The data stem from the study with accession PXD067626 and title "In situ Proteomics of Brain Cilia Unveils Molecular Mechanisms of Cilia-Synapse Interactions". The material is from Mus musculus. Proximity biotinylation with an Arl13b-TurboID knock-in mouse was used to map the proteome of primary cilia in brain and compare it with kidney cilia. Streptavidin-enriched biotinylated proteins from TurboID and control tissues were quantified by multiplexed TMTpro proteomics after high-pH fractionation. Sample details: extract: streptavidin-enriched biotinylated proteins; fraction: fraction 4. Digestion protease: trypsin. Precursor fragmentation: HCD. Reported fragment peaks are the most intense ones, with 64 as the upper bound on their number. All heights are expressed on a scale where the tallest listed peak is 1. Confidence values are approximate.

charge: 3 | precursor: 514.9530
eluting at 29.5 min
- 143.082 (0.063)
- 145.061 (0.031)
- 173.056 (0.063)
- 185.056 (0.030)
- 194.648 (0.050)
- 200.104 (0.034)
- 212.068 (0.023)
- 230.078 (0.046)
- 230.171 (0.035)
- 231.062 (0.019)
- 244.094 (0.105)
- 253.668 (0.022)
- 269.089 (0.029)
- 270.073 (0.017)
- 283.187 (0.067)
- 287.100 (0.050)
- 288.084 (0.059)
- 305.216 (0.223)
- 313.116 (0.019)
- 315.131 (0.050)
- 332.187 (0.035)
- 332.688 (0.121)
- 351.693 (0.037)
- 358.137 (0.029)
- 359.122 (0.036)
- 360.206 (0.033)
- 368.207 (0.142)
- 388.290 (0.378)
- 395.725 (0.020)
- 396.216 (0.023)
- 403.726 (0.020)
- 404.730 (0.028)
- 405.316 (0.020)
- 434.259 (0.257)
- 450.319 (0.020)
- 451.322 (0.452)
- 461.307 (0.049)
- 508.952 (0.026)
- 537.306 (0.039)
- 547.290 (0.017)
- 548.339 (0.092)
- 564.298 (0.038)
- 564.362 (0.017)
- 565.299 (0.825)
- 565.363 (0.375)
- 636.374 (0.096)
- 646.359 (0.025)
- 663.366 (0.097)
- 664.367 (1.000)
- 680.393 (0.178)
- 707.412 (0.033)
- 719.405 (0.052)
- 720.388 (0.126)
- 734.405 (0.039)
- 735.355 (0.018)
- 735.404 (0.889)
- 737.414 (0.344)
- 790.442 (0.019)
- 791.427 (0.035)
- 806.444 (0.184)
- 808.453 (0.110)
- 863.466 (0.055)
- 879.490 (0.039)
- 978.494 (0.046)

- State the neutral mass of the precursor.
  In daltons, 1541.837, from (m/z − 1.00728) × 3.

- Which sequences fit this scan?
  * [+304.2071]-EMVAAGDNK[+304.2071] (99%)

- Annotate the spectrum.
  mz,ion
664.367,b3
735.404,b4
565.299,b2
451.322,y1
565.363,y2
737.414,y4
434.259,b1
305.216,intact tag
806.444,b5
680.393,y3
720.388,y4-NH3
808.453,y5
244.094,AGD internal
663.366,y3-NH3
636.374,a3
548.339,y2-NH3
283.187,y2^2
173.056,GD internal
143.082,AA internal
863.466,b6
719.405,y4-H2O
315.131,AAGD internal
287.100,GDN internal
978.494,b7
230.078,DN internal
537.306,a2
879.490,y6
332.187,y3-NH3^2
791.427,y5-NH3
200.104,AAG internal
707.412,a4
360.206,y4-H2O^2
145.061,GD-CO internal
358.137,AGDN internal
404.730,y5^2
508.952,precursor-H2O^3
646.359,b3-H2O
396.216,y5-NH3^2
395.725,y5-H2O^2
790.442,y5-H2O
547.290,b2-H2O

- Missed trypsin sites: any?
  No missed cleavages.

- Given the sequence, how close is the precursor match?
  Since the calculated m/z is 514.9529, the error works out to +0.2 ppm.

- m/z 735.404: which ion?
  You are looking at b4 at m/z 735.404, which corresponds to the first 4 residues (EMVA), charge 1+.

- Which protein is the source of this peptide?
  Glutaminase kidney isoform, mitochondrial (Gls, D3Z7P3), residues 127 to 135.